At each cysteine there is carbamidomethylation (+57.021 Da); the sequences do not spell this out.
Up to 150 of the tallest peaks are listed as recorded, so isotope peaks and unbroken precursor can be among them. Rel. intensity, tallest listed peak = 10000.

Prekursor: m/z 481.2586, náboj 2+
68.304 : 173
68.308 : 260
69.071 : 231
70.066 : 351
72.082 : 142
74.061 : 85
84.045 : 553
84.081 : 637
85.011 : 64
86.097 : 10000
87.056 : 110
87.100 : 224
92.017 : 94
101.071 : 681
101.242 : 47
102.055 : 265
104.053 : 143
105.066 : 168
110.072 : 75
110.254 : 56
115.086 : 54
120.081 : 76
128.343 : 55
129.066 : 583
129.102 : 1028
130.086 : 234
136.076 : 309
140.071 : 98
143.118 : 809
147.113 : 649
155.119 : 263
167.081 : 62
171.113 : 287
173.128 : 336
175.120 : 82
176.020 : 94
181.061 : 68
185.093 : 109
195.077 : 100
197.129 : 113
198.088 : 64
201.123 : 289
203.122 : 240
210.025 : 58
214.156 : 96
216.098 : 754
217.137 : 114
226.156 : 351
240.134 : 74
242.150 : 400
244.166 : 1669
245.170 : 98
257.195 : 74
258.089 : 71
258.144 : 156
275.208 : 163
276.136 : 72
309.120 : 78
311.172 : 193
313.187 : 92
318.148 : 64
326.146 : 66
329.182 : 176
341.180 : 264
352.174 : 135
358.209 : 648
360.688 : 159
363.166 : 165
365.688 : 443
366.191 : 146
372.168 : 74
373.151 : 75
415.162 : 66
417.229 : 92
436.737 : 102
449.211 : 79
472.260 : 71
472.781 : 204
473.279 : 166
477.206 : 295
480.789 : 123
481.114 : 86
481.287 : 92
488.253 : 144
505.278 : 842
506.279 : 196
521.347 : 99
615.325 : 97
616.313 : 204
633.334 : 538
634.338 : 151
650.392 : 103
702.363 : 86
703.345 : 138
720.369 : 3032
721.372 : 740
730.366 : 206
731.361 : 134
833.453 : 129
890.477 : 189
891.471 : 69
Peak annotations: 147.113 (y1+ +K), 244.166 (y2+ +P), 358.209 (y3+ +N), 505.278 (y4+ +F), 633.334 (y5+ +Q), 720.369 (y6+ +S), 360.688 (y6++), 833.453 (y7+ +I), 417.229 (y7++), 890.477 (y8+ +G), 129.066 (b2+ +AG), 242.150 (b3+ +I), 329.182 (b4+ +S), 129.102 (y1-H2O+), 130.086 (y1-NH3+), 226.156 (y2-H2O+), 341.180 (y3-NH3+), 488.253 (y4-NH3+), 616.313 (y5-NH3+), 702.363 (y6-H2O+), 703.345 (y6-NH3+), 352.174 (y6-NH3++), 436.737 (y8-H2O++), 311.172 (b4-H2O+), 101.071 (a2+), 214.156 (a3+), 143.118 (GI-CO internal), 171.113 (GI internal), 173.128 (IS-CO internal), 198.088 (SQ-H2O internal), 201.123 (IS internal), 216.098 (SQ internal), 240.134 (GIS-H2O internal), 258.144 (GIS internal), 276.136 (QF internal), 363.166 (SQF internal), 477.206 (SQFN internal), 70.066 (immonium P), 84.045 (immonium Q-NH3), 84.081 (immonium K-NH3), 86.097 (immonium L/I), 87.056 (immonium N), 120.081 (immonium F), 87.100 (immonium L/I M+1), 245.170 (y2+ M+1), 506.279 (y4+ M+1), 634.338 (y5+ M+1), 721.372 (y6+ M+1)
Match: AGISQFNPK, probability 0.99
PTMs: none | Formula: C43H68N12O13 | Monoisotopic mass: 960.5029 Da | Bond coverage: 8 of 8 | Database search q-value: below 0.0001

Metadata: In terms of species, the sample is from Staphylococcus aureus. Conditions of this sample: material: cytoplasmic proteins; method: label-free nanoLC-MS/MS. The protein sample was treated with trypsin for digestion.